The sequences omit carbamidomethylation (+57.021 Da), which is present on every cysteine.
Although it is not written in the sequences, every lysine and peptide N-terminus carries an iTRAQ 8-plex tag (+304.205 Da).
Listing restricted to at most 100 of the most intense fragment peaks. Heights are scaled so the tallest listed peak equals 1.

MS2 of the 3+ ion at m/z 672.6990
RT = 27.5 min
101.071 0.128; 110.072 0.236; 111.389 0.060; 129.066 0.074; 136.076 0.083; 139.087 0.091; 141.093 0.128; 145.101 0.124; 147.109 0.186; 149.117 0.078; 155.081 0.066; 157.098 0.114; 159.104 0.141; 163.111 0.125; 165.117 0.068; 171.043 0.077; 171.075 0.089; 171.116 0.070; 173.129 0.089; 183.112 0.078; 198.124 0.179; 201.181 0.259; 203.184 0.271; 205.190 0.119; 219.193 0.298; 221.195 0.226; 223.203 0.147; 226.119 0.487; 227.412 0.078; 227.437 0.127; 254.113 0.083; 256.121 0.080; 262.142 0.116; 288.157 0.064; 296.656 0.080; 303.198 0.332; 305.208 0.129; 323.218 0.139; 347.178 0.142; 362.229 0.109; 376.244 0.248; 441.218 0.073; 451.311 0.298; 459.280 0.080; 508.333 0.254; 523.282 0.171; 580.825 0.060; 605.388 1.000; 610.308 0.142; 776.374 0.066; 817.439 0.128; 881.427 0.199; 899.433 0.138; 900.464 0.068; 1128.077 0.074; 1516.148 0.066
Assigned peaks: y1 +K = 451.311, y2 +G = 508.333, y3 +P = 605.388, y3²⁺ = 303.198, b1 +A = 376.244, b2 +M(+15.99) = 523.282, b3 +S = 610.308, b6 +TTS = 899.433, b2-CH4SO = 459.280, b6-H2O = 881.427, whole tag = 305.208
Call: AM(+15.99)STTSISSPQPGK
Chance of being right: 99%
Elemental formula: C71[13C]14H146N22[15N]2O29S
Mass error: -3.3 ppm
Intensity explained: 35%
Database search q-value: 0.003
Order taken from the database: T4-S6, I7-Q11

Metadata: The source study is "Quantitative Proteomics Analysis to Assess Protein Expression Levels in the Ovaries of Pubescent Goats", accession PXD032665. Taxon: Capra hircus. Conditions of this sample: strain: Anhui white goat; material: ovary; itraq mix: prepubertal and pubertal ovaries. Proteins were proteolysed with trypsin. Instrument | Q Exactive HF.